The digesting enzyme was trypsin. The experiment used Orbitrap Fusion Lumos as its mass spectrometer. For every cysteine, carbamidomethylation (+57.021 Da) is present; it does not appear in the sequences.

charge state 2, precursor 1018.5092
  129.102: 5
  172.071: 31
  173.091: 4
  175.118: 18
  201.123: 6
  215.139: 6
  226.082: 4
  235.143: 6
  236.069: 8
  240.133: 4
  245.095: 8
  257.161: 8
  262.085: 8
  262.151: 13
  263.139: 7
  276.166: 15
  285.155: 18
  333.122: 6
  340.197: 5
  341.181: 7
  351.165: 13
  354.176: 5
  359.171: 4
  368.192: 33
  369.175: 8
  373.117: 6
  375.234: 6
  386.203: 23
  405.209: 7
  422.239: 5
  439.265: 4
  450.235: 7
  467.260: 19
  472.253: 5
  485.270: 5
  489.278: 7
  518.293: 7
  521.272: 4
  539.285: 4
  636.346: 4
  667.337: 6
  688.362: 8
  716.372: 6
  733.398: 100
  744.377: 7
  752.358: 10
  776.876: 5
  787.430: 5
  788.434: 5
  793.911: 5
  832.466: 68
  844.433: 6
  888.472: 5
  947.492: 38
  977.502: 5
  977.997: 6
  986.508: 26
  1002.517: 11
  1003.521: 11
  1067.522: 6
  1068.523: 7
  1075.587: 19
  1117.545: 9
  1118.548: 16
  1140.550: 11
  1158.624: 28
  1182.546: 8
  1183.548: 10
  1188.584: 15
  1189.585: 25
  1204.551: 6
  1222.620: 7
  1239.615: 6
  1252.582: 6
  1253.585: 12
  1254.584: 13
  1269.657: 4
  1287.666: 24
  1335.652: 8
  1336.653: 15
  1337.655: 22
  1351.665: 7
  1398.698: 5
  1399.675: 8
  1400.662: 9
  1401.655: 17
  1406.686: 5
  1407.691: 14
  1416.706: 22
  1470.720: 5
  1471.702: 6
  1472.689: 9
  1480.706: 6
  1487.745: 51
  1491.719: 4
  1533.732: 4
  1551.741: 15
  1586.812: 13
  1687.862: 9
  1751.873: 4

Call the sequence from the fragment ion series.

Precursor record: m/z 1018.5092 | charge 2+ | neutral mass 2035.004 Da.

Beginning at water plus a proton (19.018), read the y ions from the C-terminus:
y1 175.118: +156.100 = R
y2 262.151: +87.033 = S
y3 375.234: +113.083 = L/I
y4 489.278: +114.044 = N
y5 636.346: +147.068 = F
y6 733.398: +97.052 = P
y7 832.466: +99.068 = V
y8 947.492: +115.026 = D
y9 1075.587: +128.095 = K
y10 1222.620: +147.033 = M(+15.99)
y11 1351.665: +129.045 = E
y12 1480.706: +129.041 = E
y13 1551.741: +71.035 = A
y15 1751.873: +200.132 = tentatively L/I + S, or T + V, order unknown
Remainder from the last y ion to MH+: 284.14 = tentatively F + H, order unknown

The b ladder begins at 1.007 (a proton) and is read from the N-terminus:
b2 172.071: +171.064 = tentatively G + N, order unknown
b3 285.155: +113.084 = L/I
b4 386.203: +101.048 = T
b5 485.270: +99.067 = V
b(n) 1204.551: +719.281 = a gap of unknown composition
b(n) 1400.662: +196.111 = tentatively P + V, order unknown

Result: {171.064}LTVAEEM[+15.9949]KDVPFNLSR, incomplete where a mass is shown. L stands for leucine or isoleucine, which have the same mass.

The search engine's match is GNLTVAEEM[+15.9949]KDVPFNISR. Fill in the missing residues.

The gap of 171.064 is GN, calculated 171.064.
Calculated mass 2035.004 Da; observed 2035.004 Da.

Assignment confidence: firm
Assigned peaks: y6 = 733.398 | y7 = 832.466 | y13-CH4SO = 1487.745 | y8 = 947.492 | b4-H2O = 368.192 | b2 = 172.071 | y10-CH4SO = 1158.624 | parent-CH4SO²⁺ = 986.508 | y11-CH4SO = 1287.666 | b4 = 386.203 | y12-CH4SO = 1416.706 | b5-H2O = 467.260 | y9 = 1075.587 | b3 = 285.155 | y1 = 175.118 | y13 = 1551.741 | y2 = 262.151 | y14-CH4SO = 1586.812 | b11-CH4SO = 1140.550 | b13 = 1400.662 | y15-CH4SO = 1687.862 | a3 = 257.161 | b4-NH3 = 369.175 | y11 = 1351.665 | y4 = 489.278 | y10 = 1222.620 | y6-NH3 = 716.372 | y3 = 375.234 | y12 = 1480.706 | b7-H2O = 667.337 | b11 = 1204.551 | LT internal = 215.139 | b12-CH4SO = 1239.615 | TV internal = 201.123 | b5 = 485.270 | y4-NH3 = 472.253 | y13-H2O = 1533.732 | PFN internal = 359.171 | y5 = 636.346 | y15 = 1751.873 | b6-NH3 = 539.285
Probably mixed in: ATENM[+15.9949]AFADNTVSM[+15.9949]LETR (2+), giving b2 = 173.091 | y2 = 276.166 | y3 = 405.209 | y4 = 518.293 | y6 = 752.358 | y11 = 1252.582